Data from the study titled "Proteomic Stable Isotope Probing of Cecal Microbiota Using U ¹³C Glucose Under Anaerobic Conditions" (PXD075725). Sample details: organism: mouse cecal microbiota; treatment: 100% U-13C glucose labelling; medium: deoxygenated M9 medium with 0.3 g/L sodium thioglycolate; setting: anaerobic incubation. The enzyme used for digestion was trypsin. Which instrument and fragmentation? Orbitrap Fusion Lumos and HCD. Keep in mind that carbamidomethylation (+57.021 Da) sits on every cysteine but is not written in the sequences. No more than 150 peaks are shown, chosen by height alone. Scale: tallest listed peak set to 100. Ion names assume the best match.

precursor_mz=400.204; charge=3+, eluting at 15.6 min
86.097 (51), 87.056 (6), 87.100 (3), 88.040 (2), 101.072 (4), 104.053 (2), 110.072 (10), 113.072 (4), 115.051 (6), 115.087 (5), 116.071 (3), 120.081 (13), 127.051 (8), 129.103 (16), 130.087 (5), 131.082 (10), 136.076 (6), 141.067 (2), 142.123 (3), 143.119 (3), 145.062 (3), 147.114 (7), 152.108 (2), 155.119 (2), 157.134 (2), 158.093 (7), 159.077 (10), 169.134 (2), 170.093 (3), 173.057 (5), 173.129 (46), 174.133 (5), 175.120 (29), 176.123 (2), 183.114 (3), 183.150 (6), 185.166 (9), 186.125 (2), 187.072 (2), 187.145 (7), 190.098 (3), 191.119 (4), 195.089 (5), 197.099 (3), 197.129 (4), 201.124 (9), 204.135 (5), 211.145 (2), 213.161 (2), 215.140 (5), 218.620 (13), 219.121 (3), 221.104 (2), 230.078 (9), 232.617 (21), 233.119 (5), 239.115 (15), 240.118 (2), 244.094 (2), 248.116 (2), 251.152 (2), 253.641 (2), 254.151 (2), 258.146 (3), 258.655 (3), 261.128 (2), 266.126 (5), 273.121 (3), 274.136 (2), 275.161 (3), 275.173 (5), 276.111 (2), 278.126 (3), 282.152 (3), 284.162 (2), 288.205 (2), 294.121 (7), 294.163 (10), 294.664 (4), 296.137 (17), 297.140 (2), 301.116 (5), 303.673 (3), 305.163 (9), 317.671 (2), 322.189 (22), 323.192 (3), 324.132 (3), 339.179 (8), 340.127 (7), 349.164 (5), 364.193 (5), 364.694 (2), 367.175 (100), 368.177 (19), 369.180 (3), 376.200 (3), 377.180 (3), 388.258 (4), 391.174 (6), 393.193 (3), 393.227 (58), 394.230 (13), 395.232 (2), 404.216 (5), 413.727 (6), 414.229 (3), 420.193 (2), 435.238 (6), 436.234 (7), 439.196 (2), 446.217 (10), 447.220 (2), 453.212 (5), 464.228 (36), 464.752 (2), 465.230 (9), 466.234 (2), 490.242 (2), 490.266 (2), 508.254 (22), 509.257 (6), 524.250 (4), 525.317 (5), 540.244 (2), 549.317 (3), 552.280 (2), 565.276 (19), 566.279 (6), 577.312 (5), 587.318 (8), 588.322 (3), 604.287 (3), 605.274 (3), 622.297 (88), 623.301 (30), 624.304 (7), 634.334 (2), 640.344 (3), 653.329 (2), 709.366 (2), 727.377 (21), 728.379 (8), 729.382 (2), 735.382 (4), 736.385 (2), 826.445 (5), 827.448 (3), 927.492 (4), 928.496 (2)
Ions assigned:
86.097 → imm. L/I
87.056 → int GG-CO
87.100 → imm. L/I isotope
88.040 → imm. D
110.072 → imm. H
115.051 → int GG
120.081 → imm. F
145.062 → int GD-CO
158.093 → y1-NH3
173.057 → int GD
175.120 → y1
176.123 → y1 isotope
183.150 → int PL-CO
187.072 → int DA
195.089 → int HG
211.145 → int PL
221.104 → b2-H2O
230.078 → int GGD
232.617 → b5^2
233.119 → b5^2 isotope
239.115 → b2
240.118 → b2 isotope
244.094 → int GDA
266.126 → int HGA
274.136 → y5-H2O^2
278.126 → b3-H2O
296.137 → b3
297.140 → b3 isotope
301.116 → int GGDA
305.163 → y2-NH3
317.671 → b7^2
322.189 → y2
323.192 → y2 isotope
339.179 → a4
349.164 → b4-H2O
367.175 → b4
368.177 → b4 isotope
369.180 → b4 2nd isotope
376.200 → y3-NH3
393.227 → y3
394.230 → y3 isotope
395.232 → y3 2nd isotope
436.234 → a5
446.217 → b5-H2O
447.220 → b5-H2O isotope
464.228 → b5
465.230 → b5 isotope
466.234 → b5 2nd isotope
490.242 → y4-H2O
508.254 → y4
509.257 → y4 isotope
549.317 → a6
565.276 → y5
566.279 → y5 isotope
577.312 → b6
604.287 → y6-H2O
605.274 → y6-NH3
622.297 → y6
623.301 → y6 isotope
624.304 → y6 2nd isotope
634.334 → b7
735.382 → y7
736.385 → y7 isotope
First choice: THGAPLGGDAFR
Match probability: 0.99
Alternatives: none close
PTMs: none; Chemical formula: C52H79N17O16; Theoretical neutral mass: 1197.5891 Da; Matched intensity: 64%; Cleavages seen: 10 of 11; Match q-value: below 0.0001; Order not shown by the fragments: T1-H2
Likely co-fragmented peptide: ASLTVSDHIAGK, charge 3, m/z 400.22; its peaks: y1 147.114, b2 159.077, y2 204.135, y3 275.173, y4 388.258, y5 525.317, y6 640.344, y7 727.377, y8 826.445, y9 927.492